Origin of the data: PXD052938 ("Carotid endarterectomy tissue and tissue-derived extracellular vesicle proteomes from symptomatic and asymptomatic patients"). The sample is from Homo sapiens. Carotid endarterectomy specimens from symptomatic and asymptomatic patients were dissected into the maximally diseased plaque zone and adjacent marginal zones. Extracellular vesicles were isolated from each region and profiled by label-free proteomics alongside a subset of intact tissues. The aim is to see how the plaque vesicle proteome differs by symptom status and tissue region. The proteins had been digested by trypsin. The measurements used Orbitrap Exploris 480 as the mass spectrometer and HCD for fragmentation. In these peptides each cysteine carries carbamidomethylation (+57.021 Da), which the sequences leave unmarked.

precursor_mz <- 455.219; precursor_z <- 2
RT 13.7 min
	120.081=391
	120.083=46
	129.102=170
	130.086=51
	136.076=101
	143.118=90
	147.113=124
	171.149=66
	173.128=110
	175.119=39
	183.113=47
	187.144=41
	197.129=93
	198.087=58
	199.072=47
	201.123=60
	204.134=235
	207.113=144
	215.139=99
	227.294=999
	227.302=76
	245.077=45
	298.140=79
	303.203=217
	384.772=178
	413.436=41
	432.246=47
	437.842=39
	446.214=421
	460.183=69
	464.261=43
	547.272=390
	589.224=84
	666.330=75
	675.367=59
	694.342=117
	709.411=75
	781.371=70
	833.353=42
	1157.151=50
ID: QSFN(+0.98)EVGK - high, 99%
Formula: C39H60N10O15
Matched intensity: 49%
Cleavages seen: 7 of 7
Observed mass: 908.423 Da
Residues the ladder does not order: none
Fragment assignments: 120.081 [Imm-F] | 129.102 [y1-H2O+] | 130.086 [y1-NH3+] | 147.113 [y1+] | 198.087 [b2-H2O+] | 199.072 [b2-NH3+] | 204.134 [y2+] | 245.077 [int(N(+0.98)E)] | 303.203 [y3+] | 432.246 [y4+] | 446.214 [precursor-H2O++] | 460.183 [b4-H2O+] | 547.272 [y5+] | 589.224 [b5-H2O+] | 694.342 [y6+] | 781.371 [y7+]